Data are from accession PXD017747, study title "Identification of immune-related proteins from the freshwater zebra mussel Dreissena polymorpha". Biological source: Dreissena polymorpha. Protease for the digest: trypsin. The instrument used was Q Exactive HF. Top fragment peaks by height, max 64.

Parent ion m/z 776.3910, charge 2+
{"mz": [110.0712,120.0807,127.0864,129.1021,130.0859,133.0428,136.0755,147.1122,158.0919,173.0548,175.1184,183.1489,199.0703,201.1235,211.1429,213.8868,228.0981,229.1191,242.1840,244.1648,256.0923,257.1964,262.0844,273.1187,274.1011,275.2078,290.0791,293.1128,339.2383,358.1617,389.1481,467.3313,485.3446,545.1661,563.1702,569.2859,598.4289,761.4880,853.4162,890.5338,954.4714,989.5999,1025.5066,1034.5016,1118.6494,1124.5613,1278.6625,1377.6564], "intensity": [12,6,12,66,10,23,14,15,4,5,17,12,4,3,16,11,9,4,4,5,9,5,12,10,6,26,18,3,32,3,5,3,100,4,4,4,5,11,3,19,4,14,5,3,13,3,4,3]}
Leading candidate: DGTC(cam)EVEYIPIKK, 0.99
Molecular formula: C68H110N16O23S | Error: +1.5 ppm | Bonds covered: 10 of 12 | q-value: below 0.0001 | Protein match: Uncharacterized protein (DPMN_118122, A0A9D4JN80) | Residues: 2636-2648 | Protein's organism: Dreissena polymorpha | Measured neutral mass: 1550.767 Da
Ions assigned: 485.34 is y4, 129.10 is y1-H2O, 339.24 is int. PIK, 275.21 is y2, 133.04 is imm. C(cam), 890.53 is y7, 290.08 is int. C(cam)E, 211.14 is int. IP, 147.11 is y1, 989.60 is y8, 136.08 is imm. Y, 1118.65 is y9, 183.15 is int. IP-CO, 262.08 is int. TC(cam), 761.49 is y6, 130.09 is y1-NH3, 256.09 is b3-H2O, 274.10 is b3, 389.15 is int. C(cam)EV, 173.05 is b2, 598.43 is y5, 257.20 is y2-H2O, 545.17 is b5-H2O, 563.17 is b5, 242.18 is int. IK, 229.12 is int. EV, 1278.66 is y10, 293.11 is int. EY, 467.33 is y4-H2O, 201.12 is int. EV-CO, 358.16 is int. EVE